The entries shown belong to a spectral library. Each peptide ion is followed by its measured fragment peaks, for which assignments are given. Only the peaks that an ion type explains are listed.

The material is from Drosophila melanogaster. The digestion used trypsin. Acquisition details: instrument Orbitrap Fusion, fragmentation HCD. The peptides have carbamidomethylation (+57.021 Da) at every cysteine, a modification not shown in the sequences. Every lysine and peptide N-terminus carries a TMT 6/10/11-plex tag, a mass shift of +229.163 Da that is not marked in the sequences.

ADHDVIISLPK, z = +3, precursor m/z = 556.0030
> 110.07/1000 <H immonium>
> 230.17/342 <intact tag>
> 277.15/69 <b3 2+>
> 334.66/232 <b4 2+>
> 376.27/146 <y1>
> 384.20/70 <b5 2+>
> 473.33/164 <y2>
> 668.32/49 <b4>
> 673.44/23 <y4>
Reliability: 95%

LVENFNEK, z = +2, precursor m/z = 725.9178
> 120.08/47 <F immonium>
> 230.17/1000 <intact tag>
> 315.26/218 <a1>
> 343.25/453 <b1>
> 376.27/204 <y1>
> 414.33/53 <a2>
> 442.32/170 <b2>
> 487.31/43 <y2-H2O>
> 505.32/105 <y2>
> 543.37/45 <a3>
> 571.36/192 <b3>
> 619.36/169 <y3>
> 685.41/191 <b4>
> 717.41/70 <precursor-NH3 2+>
> 766.43/121 <y4>
> 804.48/72 <a5>
> 832.48/87 <b5>
> 880.47/113 <y5>
> 946.52/102 <b6>
> 991.49/62 <y6-H2O>
> 1009.51/209 <y6>
> 1075.56/62 <b7>
> 1108.58/154 <y7>
Reliability: 99%

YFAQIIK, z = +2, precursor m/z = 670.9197
> 120.08/349 <F immonium>
> 136.08/254 <Y immonium>
> 230.17/1000 <intact tag>
> 365.24/188 <a1>
> 376.27/355 <y1>
> 393.23/476 <b1>
> 489.36/172 <y2>
> 540.30/130 <b2>
> 602.44/79 <y3>
> 611.34/160 <b3>
> 730.50/57 <y4>
> 739.40/292 <b4>
> 852.48/169 <b5>
> 948.61/90 <y6>
Reliability: 99%

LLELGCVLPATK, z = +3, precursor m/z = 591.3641
> 230.17/974 <intact tag>
> 323.21/447 <y4 2+>
> 343.25/535 <b1>
> 376.28/756 <y1>
> 456.34/632 <b2>
> 477.32/714 <y2>
> 548.36/688 <y3>
> 645.41/1000 <y4>
> 755.49/501 <b5>
> 915.51/719 <b6>
Reliability: 99%